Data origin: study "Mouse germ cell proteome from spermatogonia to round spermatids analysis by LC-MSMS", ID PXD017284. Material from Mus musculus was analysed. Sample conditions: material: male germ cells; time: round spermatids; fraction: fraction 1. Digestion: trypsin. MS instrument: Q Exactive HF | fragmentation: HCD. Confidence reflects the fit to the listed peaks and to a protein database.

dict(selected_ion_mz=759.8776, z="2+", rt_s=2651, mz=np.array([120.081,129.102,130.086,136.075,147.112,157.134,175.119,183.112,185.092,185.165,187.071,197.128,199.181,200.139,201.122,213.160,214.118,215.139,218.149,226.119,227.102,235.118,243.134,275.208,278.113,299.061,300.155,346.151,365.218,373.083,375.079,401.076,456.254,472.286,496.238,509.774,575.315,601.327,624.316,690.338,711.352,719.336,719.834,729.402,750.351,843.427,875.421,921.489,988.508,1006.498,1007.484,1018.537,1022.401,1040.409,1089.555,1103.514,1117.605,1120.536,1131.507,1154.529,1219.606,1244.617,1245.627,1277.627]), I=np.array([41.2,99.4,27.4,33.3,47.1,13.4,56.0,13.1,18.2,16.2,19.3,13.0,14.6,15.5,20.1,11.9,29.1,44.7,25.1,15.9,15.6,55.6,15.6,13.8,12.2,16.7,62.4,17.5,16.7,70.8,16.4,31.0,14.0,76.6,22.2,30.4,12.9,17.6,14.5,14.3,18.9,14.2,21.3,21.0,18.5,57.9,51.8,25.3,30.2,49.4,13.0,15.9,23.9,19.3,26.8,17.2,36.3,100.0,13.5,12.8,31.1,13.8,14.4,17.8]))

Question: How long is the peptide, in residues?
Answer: Peptide length = 13 residues.

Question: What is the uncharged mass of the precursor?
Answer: 1517.741 Da, calculated as (m/z − 1.00728) × 2.

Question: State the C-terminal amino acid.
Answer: Arginine, i.e. R.

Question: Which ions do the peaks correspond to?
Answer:
175.119  y1
472.286  y4
601.327  y5
843.427  y7
1006.498  y8
1120.536  y9
1219.606  y10
187.071  b2
300.155  b3
1103.514  y9-17
496.238  b5-17
136.075  imm(Y)

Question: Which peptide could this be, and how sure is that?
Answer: ADIVNYNQEPLSR
Confidence: high

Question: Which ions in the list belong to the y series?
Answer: y1, y4, y5, y7, y8, y9 and y10.

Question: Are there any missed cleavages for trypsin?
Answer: Zero missed sites.

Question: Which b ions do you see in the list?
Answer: b2 and b3.

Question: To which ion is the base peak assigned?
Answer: At m/z 1120.536 the ion is y9, which denotes the last 9 residues (NYNQEPLSR), charge 1+.